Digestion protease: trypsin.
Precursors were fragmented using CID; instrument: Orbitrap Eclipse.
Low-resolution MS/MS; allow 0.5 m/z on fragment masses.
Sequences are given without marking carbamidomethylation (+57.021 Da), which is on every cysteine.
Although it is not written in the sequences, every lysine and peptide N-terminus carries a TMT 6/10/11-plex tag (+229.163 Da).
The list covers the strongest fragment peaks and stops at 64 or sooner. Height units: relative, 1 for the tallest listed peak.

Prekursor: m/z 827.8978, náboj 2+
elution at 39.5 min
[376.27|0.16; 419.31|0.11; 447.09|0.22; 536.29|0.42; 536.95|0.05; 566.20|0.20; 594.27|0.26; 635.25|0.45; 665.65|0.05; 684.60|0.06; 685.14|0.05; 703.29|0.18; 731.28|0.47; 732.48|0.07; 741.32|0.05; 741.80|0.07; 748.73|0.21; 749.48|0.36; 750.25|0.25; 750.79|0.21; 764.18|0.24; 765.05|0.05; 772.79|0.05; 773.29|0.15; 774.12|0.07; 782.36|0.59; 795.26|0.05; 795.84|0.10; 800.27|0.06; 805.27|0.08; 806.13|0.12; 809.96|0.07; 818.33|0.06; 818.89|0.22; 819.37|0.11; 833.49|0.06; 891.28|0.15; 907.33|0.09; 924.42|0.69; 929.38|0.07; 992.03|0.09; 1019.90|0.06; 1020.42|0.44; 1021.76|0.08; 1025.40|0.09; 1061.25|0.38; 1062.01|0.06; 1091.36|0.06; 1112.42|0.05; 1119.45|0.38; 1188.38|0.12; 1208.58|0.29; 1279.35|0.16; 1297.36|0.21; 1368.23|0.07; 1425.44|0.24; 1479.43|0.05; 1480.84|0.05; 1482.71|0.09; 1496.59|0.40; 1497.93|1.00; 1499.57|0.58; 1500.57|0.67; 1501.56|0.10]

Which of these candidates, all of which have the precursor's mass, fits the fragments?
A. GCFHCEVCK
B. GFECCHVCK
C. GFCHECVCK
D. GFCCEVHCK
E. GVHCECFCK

A fits best. Ion matches (b and y): 16 for A, 9 for B, 13 for C, 9 for D and 7 for E.

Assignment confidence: very strong
Annotated peaks:
  376.27 y1
  419.31 a2
  447.09 b2
  536.29 y2
  566.20 a3
  594.27 b3
  635.25 y3
  703.29 a4
  731.28 b4
  732.48 b4 iso1
  818.89 parent-H2O(2+)
  891.28 b5
  907.33 y5-NH3
  924.42 y5
  1020.42 b6
  1091.36 a7
  1119.45 b7
  1208.58 y7
  1279.35 b8